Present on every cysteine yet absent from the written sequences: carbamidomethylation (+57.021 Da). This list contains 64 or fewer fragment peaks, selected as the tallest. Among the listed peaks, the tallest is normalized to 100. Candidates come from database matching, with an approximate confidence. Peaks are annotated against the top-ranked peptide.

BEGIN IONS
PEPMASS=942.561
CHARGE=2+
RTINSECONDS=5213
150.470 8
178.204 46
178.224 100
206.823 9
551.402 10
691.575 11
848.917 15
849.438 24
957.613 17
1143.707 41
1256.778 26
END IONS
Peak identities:
957.61  y8
1143.71  y10
1256.78  y11
Putative peptide: GAPTTSLISVAVTK(+114.04)IIAK
Posterior probability: 50%
Competing matches: GAPTTSLISVAVTKIIAK(+114.04) (confidence 5%)
Same sequence; the site is what is uncertain.
Measured neutral mass: 1883.107 Da

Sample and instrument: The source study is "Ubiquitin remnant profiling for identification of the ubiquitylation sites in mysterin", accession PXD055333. The specimen is from Homo sapiens. Experimental condition: strain: HEK293T; material: cells; genotype: mysterin wild type overexpression; extract: K-ε-GG ubiquitin remnant peptide enrichment. Cleaved with trypsin. Instrument: Orbitrap Fusion Lumos, HCD.